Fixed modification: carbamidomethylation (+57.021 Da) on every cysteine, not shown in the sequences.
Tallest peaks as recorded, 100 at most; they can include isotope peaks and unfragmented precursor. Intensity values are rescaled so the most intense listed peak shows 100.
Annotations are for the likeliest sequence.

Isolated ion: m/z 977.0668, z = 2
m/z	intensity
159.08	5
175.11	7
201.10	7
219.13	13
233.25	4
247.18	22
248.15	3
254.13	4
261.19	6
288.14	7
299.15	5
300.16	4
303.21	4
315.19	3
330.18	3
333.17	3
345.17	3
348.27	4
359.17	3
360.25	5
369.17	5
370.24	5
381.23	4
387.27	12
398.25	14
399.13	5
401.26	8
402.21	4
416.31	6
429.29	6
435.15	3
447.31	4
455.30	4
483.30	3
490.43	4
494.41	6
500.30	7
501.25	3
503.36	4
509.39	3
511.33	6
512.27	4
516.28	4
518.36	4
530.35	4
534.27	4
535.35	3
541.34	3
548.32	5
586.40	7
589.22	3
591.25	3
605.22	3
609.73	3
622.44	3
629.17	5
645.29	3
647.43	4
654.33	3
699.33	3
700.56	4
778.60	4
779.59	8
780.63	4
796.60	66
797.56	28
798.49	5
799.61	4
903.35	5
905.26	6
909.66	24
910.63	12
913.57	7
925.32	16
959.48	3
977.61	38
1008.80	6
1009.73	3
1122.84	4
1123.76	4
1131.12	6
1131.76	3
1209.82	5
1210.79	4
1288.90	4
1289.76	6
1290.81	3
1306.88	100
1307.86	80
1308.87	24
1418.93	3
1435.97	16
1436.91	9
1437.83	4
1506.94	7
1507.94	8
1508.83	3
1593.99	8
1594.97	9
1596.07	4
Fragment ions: 175.11 = y1; 219.13 = a2; 247.18 = b2; 303.21 = y2; 360.25 = b3; 398.25 = y3-H2O; 399.13 = y3-H2O 13C; 416.31 = y3; 429.29 = b4-H2O; 447.31 = b4; 490.43 = a5; 500.30 = b5-H2O; 501.25 = b5-H2O 13C; 518.36 = b5; 586.40 = y5; 647.43 = b6; 778.60 = y7-H2O; 779.59 = y7-NH3; 780.63 = y7-NH3 13C; 796.60 = y7; 909.66 = y8; 910.63 = y8 13C; 1008.80 = y9; 1009.73 = y9 13C; 1122.84 = y10; 1209.82 = y11; 1210.79 = y11 13C; 1288.90 = y12-H2O; 1306.88 = y12; 1307.86 = y12 13C; 1418.93 = y13-NH3; 1435.97 = y13; 1436.91 = y13 13C; 1506.94 = y14; 1593.99 = y15; 1594.97 = y15 13C
Sequence: VFLSAEPSNVIPIGILQR (99%)
Modified residues: none
Explained intensity: 57%
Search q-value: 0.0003
Source protein: Dynein heavy chain, putative (Tb11.02.0760, Q386I6)
Measured neutral mass: 1952.119 Da

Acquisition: The sample material stems from Trypanosoma brucei. Sample details: strain: procyclic form 29-13; material: mitochondrial extract; extract: streptavidin pulldown of biotinylated proteins; genotype: RESC6-TurboID, RESC14 RNAi. Digestion was done with trypsin. Instrument and fragmentation method: Orbitrap Fusion Lumos, HCD. Low-resolution MS/MS; allow 0.5 m/z on fragment masses.